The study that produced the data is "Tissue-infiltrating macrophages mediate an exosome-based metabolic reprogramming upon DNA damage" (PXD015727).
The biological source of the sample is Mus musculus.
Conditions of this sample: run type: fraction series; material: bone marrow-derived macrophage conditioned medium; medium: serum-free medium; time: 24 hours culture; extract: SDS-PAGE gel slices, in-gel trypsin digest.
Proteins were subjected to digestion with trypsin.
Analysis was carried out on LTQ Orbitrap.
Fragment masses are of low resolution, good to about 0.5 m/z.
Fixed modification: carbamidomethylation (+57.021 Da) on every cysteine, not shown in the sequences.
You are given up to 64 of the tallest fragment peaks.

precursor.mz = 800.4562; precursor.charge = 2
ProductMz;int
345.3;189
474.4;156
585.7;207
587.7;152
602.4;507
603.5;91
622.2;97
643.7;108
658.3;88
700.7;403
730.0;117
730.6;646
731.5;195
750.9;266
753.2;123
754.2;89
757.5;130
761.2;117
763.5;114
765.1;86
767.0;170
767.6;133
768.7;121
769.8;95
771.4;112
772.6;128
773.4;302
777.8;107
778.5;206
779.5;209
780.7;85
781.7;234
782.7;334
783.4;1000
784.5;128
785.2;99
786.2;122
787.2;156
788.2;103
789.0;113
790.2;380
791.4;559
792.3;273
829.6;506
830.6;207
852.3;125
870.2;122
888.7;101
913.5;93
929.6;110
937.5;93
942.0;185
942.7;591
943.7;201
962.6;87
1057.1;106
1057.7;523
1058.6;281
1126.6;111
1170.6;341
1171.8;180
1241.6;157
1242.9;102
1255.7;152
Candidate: VTSAALDLVKQEGLR, confident
Mods: none
Elemental formula: C69H122N20O23
Theoretical neutral mass: 1598.8992 Da
Precursor error: -0.8 ppm
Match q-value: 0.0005
Protein match: Phospholipid transfer protein (Pltp, P55065)
Protein positions: 26-40
Observed mass: 1598.898 Da
Marked peaks: 345.3 y3, 474.4 y4, 602.4 y5, 603.5 y5 iso1, 658.3 b7, 700.7 y13²⁺, 730.6 y6, 731.5 y6 iso1, 771.4 b8, 791.4 precursor-H2O²⁺, 829.6 y7, 830.6 y7 iso1, 942.7 y8, 943.7 y8 iso1, 1057.7 y9, 1058.6 y9 iso1, 1126.6 b11, 1170.6 y10, 1171.8 y10 iso1, 1241.6 y11, 1255.7 b12